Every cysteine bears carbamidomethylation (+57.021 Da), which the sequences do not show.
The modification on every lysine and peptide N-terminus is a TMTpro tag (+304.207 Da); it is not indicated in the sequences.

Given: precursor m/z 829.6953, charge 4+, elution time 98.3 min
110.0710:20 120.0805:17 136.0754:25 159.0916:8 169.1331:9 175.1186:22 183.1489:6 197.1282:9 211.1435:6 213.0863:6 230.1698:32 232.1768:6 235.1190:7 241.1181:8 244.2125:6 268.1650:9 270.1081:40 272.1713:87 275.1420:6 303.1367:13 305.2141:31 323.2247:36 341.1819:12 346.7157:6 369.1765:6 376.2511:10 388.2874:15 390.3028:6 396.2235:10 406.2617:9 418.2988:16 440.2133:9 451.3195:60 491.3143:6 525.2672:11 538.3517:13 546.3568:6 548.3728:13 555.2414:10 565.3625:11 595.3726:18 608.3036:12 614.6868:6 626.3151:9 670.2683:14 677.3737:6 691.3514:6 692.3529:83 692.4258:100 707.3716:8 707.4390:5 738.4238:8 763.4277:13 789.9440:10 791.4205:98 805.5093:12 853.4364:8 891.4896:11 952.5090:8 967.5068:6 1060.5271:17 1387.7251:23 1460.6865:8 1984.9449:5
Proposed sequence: ANSDVPGDVADDVPVAQETVQVIPGSK
Confidence: 90%
Modifications: only the fixed ones; Molecular formula: C131[13C]14H237N33[15N]4O50; Calculated mass: 3314.7491 Da; Mass error: +0.9 ppm; Share of listed intensity explained: 51%; Cleavages seen: 11 of 26; Protein: Oxysterol-binding protein-related protein 2 (Osbpl2, Q8BX94); Protein's organism: Mus musculus; Neutral mass: 3314.752 Da; Order taken from the database: S3-D4, P6-D8, V9-D12, V13-V22
Ion assignments: 451.3195 -> y1 | 538.3517 -> y2 | 595.3726 -> y3 | 692.4258 -> y4 | 346.7157 -> y4 2+ | 805.5093 -> y5 | 707.3716 -> y25 4+ | 376.2511 -> b1 | 692.3529 -> b4 | 791.4205 -> b5 | 1060.5271 -> b8 | 1460.6865 -> b12 | 763.4277 -> a5 | 268.1650 -> internal PVA | 270.1081 -> internal PGD | 369.1765 -> internal DVPG | 396.2235 -> internal PVAQ | 440.2133 -> internal PGDVA | 525.2672 -> internal PVAQE | 555.2414 -> internal PGDVAD | 626.3151 -> internal PVAQET | 305.2141 -> whole tag

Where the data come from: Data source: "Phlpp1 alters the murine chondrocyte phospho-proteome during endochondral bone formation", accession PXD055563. The sample under study is from Mus musculus. Protein cleavage by trypsin. The peptides were measured on Orbitrap Fusion Lumos.